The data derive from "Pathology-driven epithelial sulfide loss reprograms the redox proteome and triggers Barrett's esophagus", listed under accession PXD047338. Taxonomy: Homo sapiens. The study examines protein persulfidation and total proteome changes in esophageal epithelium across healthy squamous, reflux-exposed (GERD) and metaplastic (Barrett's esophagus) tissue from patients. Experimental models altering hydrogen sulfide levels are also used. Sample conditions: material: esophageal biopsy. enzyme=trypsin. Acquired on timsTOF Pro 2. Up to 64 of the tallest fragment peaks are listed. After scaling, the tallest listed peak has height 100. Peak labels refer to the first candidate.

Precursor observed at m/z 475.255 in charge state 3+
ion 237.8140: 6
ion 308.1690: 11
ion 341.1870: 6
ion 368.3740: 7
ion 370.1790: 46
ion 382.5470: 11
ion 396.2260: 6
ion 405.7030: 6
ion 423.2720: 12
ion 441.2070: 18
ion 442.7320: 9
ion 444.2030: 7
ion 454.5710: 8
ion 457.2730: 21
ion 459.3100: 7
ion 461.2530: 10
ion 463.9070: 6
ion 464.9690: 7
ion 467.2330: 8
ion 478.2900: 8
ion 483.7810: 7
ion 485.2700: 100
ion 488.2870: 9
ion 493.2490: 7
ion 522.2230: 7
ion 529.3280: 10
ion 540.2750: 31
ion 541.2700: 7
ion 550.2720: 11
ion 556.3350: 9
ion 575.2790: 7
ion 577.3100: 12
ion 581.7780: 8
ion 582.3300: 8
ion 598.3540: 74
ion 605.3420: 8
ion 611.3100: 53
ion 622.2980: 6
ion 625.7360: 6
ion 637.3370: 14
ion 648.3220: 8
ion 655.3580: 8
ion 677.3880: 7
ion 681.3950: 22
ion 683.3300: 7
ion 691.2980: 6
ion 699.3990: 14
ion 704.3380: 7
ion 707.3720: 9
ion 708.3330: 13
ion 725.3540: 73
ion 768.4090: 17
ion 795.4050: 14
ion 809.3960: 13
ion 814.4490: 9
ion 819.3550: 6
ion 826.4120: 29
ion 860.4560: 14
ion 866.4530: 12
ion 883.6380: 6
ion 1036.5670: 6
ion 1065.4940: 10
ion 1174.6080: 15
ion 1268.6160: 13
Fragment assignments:
485.2700 b5
598.3540 b6
725.3540 y7
611.3100 y6
540.2750 y5
681.3950 b7-H2O
457.2730 a5
441.2070 y4
1174.6080 b12-NH3
699.3990 b7
708.3330 y7-NH3
308.1690 internal VAH
648.3220 y13^2+
396.2260 b4-H2O
1036.5670 b11-H2O
Best match: KVADALTNAVAHVD
Match probability: 0.99
Could also be: none close
Chemical formula: C61H102N18O21
Monoisotopic mass: 1422.7467 Da
Cleavages seen: 7 of 13
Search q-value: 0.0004
Protein: Hemoglobin subunit alpha (HBA1, P69905)
Protein positions: 62-75
Protein's organism: Homo sapiens
Precursor neutral mass: 1422.743 Da
Specificity: one end was not made by the enzyme
Residues whose order the peaks leave open: V2-A5, A11-D14